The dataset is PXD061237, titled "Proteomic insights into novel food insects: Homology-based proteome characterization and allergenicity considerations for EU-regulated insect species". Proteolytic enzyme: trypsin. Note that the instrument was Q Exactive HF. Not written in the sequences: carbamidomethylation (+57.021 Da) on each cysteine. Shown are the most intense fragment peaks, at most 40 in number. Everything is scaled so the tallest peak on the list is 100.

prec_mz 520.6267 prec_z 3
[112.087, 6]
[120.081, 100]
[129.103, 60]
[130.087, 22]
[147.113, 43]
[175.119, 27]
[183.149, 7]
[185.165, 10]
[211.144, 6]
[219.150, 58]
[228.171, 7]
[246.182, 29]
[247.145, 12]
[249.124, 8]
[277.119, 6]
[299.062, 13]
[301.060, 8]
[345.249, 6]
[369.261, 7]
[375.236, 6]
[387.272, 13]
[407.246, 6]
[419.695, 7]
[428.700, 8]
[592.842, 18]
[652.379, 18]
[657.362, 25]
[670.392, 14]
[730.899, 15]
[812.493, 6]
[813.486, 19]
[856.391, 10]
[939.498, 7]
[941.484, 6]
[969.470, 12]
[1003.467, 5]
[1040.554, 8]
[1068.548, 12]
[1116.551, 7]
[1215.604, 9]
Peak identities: 147.113 y1, 246.182 y2, 345.249 y3, 592.842 y11++, 657.362 y12++, 730.899 y13++, 247.145 b2, 1215.604 b11, 129.103 y1-H2O, 130.087 y1-NH3, 228.171 y2-H2O, 219.150 a2, 249.124 internal FE-CO, 277.119 internal FE, 112.087 imm(R-NH3), 120.081 imm(F)
Proposed sequence: VFEGNRPTNSIVVK
Match probability: 0.90
Molecular formula: C69H114N20O21
Observed mass: 1558.858 Da